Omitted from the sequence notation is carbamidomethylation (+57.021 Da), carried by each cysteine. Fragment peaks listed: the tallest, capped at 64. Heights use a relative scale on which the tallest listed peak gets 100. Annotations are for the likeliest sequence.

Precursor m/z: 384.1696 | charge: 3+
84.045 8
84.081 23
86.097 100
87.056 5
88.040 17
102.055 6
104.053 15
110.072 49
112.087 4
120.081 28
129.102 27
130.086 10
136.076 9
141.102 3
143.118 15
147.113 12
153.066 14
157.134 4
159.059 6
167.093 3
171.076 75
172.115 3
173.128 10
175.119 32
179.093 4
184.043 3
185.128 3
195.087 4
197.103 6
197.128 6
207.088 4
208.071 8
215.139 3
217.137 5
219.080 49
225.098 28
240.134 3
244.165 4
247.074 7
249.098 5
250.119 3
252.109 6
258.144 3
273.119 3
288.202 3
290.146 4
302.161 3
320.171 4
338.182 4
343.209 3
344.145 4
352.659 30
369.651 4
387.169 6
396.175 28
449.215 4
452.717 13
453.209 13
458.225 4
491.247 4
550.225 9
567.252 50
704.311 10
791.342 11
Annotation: 175.119 [y1], 290.146 [y2], 453.209 [y3], 567.252 [y4], 704.311 [y5], 352.659 [y5(2+)], 791.342 [y6], 396.175 [y6(2+)], 452.717 [y7(2+)], 247.074 [b2], 273.119 [y2-NH3], 550.225 [y4-NH3], 344.145 [y5-NH3(2+)], 387.169 [y6-H2O(2+)], 88.040 [a1], 219.080 [a2], 197.103 [internal SH-CO], 207.088 [internal SH-H2O], 225.098 [internal SH], 252.109 [internal HN], 320.171 [internal ISH-H2O], 338.182 [internal ISH], 86.097 [imm. L/I], 87.056 [imm. N], 104.053 [imm. M], 110.072 [imm. H], 112.087 [imm. R-NH3], 136.076 [imm. Y]
Peptide: DMISHNYDR - firm
Chemical formula: C47H71N15O17S | Calculated monoisotopic mass: 1149.4873 Da | Precursor mass error: -0.3 ppm | Intensity explained: 61% | Cleavages seen: 7 of 8 | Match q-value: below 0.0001 | Source protein: Vitellogenin domain-containing protein (mttp, A0A8C4DHA7) | Protein positions: 620-628 | Protein's organism: Dicentrarchus labrax | Observed mass: 1149.487 Da

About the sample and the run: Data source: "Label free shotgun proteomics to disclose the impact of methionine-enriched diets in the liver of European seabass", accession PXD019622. Source species: Dicentrarchus labrax. Conditions of this sample: material: liver; time: 85 days of feeding. Proteins were digested with trypsin. MS instrument: Q Exactive.